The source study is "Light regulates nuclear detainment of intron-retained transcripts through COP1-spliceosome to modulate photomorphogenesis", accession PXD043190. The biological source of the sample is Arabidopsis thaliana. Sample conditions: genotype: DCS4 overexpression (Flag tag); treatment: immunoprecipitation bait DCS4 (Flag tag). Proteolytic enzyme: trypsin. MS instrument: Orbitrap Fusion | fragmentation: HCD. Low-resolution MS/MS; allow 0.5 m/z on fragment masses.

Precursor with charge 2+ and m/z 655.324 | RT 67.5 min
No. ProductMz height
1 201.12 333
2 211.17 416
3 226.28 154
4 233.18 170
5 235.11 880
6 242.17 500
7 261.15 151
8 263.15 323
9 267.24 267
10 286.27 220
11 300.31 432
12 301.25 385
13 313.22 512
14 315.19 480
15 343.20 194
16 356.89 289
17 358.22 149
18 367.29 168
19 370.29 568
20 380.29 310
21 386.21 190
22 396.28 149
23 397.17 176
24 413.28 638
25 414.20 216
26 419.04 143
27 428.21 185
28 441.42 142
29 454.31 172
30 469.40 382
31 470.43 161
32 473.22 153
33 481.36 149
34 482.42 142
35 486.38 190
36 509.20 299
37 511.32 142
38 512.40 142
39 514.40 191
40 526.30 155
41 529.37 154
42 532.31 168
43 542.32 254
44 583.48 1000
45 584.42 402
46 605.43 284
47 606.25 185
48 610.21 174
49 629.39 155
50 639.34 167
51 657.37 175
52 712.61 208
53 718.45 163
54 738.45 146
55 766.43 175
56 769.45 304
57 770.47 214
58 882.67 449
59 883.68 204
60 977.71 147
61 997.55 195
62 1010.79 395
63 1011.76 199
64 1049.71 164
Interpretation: IQQVDQGIDFF - confident, 99%
Chemical formula: C60H88N14O19
Cleavages seen: 6 of 10
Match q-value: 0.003
Observed mass: 1308.633 Da
Peptide ends: one end was not made by the enzyme
Annotated peaks:
m/z 242.17: b2
m/z 313.22: y2
m/z 370.29: b3
m/z 428.21: y3
m/z 441.42: a4
m/z 469.40: b4
m/z 470.43: b4 M+1
m/z 769.45: b7
m/z 882.67: b8
m/z 883.68: b8 M+1
m/z 997.55: b9